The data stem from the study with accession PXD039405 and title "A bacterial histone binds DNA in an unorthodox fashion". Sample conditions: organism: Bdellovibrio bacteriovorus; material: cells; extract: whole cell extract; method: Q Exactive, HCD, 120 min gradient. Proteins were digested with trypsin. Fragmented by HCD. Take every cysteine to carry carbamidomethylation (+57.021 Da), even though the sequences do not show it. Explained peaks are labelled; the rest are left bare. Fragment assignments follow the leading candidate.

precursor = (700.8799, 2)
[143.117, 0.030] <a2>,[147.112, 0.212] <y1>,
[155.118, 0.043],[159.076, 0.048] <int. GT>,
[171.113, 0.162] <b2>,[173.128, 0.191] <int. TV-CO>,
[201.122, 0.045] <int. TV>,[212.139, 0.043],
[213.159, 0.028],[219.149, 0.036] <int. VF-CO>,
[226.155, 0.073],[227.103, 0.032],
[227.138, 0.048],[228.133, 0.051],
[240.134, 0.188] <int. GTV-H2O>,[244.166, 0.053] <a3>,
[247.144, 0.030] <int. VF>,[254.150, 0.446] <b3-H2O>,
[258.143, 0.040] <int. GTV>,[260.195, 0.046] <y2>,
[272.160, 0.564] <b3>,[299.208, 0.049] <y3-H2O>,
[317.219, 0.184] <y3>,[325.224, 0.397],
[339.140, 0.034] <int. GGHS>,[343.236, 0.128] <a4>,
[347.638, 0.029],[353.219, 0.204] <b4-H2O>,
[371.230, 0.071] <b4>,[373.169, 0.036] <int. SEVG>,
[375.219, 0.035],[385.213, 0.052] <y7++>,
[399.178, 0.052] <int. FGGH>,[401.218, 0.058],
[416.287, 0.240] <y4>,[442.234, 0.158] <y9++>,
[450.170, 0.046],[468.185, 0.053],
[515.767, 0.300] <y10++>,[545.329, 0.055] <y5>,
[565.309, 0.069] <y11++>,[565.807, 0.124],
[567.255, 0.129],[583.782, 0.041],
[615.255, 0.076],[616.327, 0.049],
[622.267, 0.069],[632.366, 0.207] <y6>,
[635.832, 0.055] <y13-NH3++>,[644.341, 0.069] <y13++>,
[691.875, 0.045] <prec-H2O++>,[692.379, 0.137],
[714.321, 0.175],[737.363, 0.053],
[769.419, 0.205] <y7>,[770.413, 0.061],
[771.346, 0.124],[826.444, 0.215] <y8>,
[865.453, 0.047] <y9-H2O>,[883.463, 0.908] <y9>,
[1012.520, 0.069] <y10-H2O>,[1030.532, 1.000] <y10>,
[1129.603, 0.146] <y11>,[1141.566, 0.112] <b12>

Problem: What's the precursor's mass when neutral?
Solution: The calculation (m/z − 1.00728) × 2 returns 1399.745 Da.

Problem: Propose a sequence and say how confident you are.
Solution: LGTVFGGHSEVGLK (secure)

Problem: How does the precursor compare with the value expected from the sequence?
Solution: Calculation gives m/z 700.8803, hence an error of -0.5 ppm.